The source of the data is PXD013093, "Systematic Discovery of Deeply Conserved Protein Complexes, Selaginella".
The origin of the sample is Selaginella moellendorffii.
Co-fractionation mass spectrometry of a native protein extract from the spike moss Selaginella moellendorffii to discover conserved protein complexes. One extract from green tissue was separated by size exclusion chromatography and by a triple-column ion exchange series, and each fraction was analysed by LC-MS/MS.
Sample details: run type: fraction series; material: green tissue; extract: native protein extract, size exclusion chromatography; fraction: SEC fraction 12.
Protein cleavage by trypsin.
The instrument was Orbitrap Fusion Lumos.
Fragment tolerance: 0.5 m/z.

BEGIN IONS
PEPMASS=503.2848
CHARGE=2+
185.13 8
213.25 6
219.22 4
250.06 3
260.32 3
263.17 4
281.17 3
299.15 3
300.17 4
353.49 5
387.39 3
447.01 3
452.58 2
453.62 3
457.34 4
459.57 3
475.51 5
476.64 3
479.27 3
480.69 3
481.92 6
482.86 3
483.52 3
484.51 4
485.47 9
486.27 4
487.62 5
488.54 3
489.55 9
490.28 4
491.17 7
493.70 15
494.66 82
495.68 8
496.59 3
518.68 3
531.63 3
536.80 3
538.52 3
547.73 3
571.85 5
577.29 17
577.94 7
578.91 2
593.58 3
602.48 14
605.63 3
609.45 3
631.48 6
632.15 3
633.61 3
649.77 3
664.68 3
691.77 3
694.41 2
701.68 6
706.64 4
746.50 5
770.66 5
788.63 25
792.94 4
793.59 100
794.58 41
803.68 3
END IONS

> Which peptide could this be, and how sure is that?
- VISW[+31.9898]LDLK - highly likely, 85%
- none of these - less likely, 15%

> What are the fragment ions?
b2 at 213.25 | y2 at 260.32 | prec-H2O++ at 494.66 | b5 at 631.48 | b6 at 746.50 | y6 at 793.59 | y6 iso1 at 794.58